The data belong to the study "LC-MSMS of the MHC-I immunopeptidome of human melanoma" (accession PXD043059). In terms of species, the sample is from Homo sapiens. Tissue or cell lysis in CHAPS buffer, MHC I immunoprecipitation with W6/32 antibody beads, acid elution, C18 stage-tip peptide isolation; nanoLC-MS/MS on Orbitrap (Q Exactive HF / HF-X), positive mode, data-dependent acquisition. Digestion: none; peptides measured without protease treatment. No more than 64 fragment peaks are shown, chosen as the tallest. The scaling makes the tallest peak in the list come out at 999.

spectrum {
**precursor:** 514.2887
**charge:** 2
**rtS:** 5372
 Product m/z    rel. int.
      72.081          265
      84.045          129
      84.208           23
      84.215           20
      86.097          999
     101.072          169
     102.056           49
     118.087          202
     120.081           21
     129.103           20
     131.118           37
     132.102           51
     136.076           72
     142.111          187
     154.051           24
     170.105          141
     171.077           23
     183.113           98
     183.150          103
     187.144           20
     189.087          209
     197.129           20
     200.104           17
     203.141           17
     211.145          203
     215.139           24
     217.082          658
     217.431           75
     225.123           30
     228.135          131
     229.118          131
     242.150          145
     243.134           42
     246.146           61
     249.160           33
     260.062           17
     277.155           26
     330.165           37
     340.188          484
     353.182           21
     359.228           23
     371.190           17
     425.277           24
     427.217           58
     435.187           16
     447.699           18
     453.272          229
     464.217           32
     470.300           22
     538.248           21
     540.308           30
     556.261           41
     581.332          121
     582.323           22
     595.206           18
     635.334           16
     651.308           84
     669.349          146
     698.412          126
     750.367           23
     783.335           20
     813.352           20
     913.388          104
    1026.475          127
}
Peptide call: SEIPLELQV (99%)
Share of listed intensity explained: 75% | Bonds covered: 7 of 8 | From protein: Nesprin-2 (SYNE2, Q8WXH0) | Location: 1710-1718 | Species: Homo sapiens | Stretches of unproven order: S1-E2
Assignments: imm V (72.081), imm E-H2O (84.045), imm L/I (86.097), imm Q (101.072), imm E (102.056), y1 (118.087), internal IP-CO (183.150), a2 (189.087), internal IP (211.145), internal EI-CO (215.139), b2 (217.082), internal EI-H2O (225.123), y2-H2O (228.135), y2-NH3 (229.118), internal LQ (242.150), internal EI (243.134), y2 (246.146), b3 (330.165), internal EIP (340.188), y3 (359.228), b4 (427.217), internal EIPL (453.272), b5 (540.308), internal PLELQ (581.332), b6 (669.349), y6 (698.412)